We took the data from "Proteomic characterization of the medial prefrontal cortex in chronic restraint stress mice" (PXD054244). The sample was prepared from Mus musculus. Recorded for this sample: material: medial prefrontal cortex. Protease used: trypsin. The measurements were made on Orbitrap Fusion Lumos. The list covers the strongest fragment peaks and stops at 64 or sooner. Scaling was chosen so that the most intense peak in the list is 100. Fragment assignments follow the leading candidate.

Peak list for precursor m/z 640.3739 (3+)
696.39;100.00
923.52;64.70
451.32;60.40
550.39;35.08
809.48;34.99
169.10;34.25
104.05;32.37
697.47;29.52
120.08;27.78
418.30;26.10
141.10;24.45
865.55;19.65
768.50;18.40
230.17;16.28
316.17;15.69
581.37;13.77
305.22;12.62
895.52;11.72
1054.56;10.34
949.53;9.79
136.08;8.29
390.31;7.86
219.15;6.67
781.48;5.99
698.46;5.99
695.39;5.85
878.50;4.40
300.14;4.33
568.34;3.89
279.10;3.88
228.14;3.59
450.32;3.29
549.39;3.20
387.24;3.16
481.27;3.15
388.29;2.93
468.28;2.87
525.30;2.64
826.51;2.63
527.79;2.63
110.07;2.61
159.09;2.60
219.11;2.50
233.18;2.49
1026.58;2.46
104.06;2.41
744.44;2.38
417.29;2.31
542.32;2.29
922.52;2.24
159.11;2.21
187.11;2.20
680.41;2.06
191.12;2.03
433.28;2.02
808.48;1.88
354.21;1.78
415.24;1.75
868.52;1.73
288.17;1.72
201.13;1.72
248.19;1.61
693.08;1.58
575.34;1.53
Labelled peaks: y(1) 451.32; y(2) 550.39; y(4) 768.50; y(5) 865.55; y(5)++ 433.28; b(1) 418.30; b(2) 581.37; b(3) 696.39; b(4) 809.48; b(5) 923.52; b(6) 1054.56; a(1) 390.31; a(4) 781.48; a(5) 895.52; int PA-CO 141.10; int PA 169.10; int AF-CO 191.12; int AF 219.11; int LN 228.14; int YD 279.10; int MPA 300.14; int PAF 316.17; int PAFV 415.24; Imm-M 104.05; Imm-F 120.08; Imm-Y 136.08; tag ion 305.22
Sequence: (+304.21)-LYDLNMPAFVK(+304.21) - 0.99
PTMs: a TMTpro tag on the N-terminus and a TMTpro tag on K11
Molecular formula: C78[13C]14H145N15[15N]4O22S
Explained intensity: 80%
Backbone bonds with an ion: 9 of 10
From protein: SH2/SH3 adapter protein Nck1 (Nck1, Q99M51)
Position in protein: 104-114
Measured neutral mass: 1918.100 Da
Stretches of unproven order: A8-F9